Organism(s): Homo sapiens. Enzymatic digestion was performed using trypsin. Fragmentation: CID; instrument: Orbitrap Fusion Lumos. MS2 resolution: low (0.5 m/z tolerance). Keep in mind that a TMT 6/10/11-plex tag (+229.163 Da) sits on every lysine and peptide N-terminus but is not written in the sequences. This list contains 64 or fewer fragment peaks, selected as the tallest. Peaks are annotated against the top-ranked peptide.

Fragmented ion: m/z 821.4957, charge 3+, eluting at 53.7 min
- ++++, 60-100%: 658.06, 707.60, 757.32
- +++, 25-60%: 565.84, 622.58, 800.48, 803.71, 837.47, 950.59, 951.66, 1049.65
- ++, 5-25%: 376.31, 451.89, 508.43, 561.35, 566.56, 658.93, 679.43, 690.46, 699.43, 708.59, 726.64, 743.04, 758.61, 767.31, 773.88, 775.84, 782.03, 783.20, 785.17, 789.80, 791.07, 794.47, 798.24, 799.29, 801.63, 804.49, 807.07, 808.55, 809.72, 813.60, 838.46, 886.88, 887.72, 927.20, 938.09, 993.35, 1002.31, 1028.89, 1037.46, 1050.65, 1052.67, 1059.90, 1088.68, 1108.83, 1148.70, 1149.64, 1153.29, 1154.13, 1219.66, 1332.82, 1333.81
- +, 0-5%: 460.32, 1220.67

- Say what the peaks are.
  - 707.60: b9^2
- 757.32: b10^2
- 658.06: b8^2
- 565.84: b6^2 or y10-H2O^2
- 837.47: y7
- 1049.65: y9
- 622.58: b7^2
- 950.59: y8
- 1148.70: y10
- 690.46: y6
- 838.46: y7 M+1
- 1050.65: y9 M+1
- 561.35: y5
- 1002.31: b14^2
- 1149.64: y10 M+1
- 1332.82: y12
- 813.60: b11^2
- 993.35: b14-H2O^2
- 451.89: b4^2
- 1219.66: y11
- 1333.81: y12 M+1
- 508.43: b5^2
- 1059.90: y17^2
- 1220.67: y11 M+1
- 460.32: y4

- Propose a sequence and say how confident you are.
  DKTVLDLAVVLFETATLR - very strong, 99%

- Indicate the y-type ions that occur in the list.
  y4, y5, y6, y7, y8, y9, y10, y11, y12 and y17.

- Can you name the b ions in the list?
  b4, b5, b7, b8, b9, b10, b11 and b14.